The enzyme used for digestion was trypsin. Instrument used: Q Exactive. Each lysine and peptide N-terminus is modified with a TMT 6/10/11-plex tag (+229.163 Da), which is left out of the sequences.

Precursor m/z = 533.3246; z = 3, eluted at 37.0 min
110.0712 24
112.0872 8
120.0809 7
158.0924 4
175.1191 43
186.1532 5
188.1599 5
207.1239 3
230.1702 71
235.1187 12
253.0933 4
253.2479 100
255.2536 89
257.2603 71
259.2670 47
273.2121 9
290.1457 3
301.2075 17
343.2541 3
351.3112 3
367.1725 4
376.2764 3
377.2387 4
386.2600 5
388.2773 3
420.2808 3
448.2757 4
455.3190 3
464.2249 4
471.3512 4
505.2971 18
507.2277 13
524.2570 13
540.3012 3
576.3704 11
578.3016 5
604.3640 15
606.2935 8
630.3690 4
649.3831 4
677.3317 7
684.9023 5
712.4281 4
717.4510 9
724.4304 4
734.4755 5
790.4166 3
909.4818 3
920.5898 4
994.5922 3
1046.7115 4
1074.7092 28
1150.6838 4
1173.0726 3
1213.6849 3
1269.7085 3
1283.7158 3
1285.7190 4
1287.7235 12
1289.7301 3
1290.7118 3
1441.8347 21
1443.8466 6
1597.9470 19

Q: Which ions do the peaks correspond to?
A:
y1 +R: 175.1191
y2 +D: 290.1457
y4 +PH: 524.2570
y6 +IK: 994.5922
y8 +GV: 1150.6838
y9++ +F: 649.3831
b1 +A: 301.2075
b2 +F: 448.2757
b3 +G: 505.2971
b4 +V: 604.3640
b5 +I: 717.4510
b6 +K: 1074.7092
b9++ +PHD: 712.4281
y1-NH3: 158.0924
y4-NH3: 507.2277
a1: 273.2121
a2: 420.2808
a4: 576.3704
a6: 1046.7115
imm H: 110.0712
imm R-NH3: 112.0872
imm F: 120.0809
whole tag: 230.1702

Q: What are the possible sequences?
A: AFGVIKPHDR
Est. probability: 99%

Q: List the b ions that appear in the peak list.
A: b1, b2, b3, b4, b5, b6 and b9.

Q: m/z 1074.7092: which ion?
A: m/z 1074.7092 represents b6, namely the first 6 residues (AFGVIK), charge 1+.

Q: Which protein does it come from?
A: Pyruvate kinase (KIW84_064783, A0A9D5A6L6, Pisum sativum), residues 497 to 506.

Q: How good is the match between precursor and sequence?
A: The expected m/z is 533.3241, making the error +0.9 ppm.